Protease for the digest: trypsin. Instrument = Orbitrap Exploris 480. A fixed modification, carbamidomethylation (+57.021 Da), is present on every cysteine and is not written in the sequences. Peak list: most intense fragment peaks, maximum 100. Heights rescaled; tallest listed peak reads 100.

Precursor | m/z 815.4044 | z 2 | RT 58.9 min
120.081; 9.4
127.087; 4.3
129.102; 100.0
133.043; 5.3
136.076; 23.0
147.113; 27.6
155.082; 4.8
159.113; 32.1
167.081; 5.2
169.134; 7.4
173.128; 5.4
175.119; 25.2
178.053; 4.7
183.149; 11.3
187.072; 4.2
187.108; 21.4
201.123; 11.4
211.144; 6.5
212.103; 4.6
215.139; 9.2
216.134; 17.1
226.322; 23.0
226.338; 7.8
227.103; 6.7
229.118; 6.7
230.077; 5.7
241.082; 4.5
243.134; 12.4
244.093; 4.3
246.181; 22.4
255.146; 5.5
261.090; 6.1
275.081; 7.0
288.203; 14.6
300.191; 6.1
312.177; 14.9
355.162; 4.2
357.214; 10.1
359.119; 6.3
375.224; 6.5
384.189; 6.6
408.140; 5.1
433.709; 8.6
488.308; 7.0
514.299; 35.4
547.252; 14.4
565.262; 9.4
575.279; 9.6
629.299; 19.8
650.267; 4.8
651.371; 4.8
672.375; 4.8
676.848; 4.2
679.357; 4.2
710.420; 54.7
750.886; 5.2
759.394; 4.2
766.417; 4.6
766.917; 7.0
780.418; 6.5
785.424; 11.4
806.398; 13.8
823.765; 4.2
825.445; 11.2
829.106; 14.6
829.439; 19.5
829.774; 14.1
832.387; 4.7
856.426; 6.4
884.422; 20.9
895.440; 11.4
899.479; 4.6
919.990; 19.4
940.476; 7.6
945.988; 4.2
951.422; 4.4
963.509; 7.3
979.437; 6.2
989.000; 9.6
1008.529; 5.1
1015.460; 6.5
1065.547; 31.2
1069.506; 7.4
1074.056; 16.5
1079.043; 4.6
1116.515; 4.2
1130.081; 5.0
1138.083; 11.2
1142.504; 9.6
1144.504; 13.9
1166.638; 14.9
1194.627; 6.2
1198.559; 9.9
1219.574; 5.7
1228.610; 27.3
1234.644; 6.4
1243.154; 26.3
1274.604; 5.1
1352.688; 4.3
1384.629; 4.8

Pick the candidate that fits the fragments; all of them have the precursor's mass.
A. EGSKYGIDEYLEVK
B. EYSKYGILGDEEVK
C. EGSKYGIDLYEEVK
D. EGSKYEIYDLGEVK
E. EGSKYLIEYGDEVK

The answer is A, EGSKYGIDEYLEVK.

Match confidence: 0.99
Matched peaks:
| m/z | ion |
|---|---|
| 129.102 | y1-H2O |
| 136.076 | immonium Y |
| 147.113 | y1 |
| 187.072 | b2 |
| 246.181 | y2 |
| 357.214 | y3-H2O |
| 375.224 | y3 |
| 384.189 | b4-H2O |
| 408.140 | int. DEY |
| 488.308 | y4 |
| 547.252 | b5-H2O |
| 565.262 | b5 |
| 651.371 | y5 |
| 750.886 | y13^2 |
| 780.418 | y6 |
| 806.398 | prec-H2O^2 |
| 832.387 | b8-H2O |
| 895.440 | y7 |
| 979.437 | b9 |
| 1008.529 | y8 |
| 1065.547 | y9 |
| 1142.504 | b10 |
| 1228.610 | y10 |
| 1384.629 | b12 |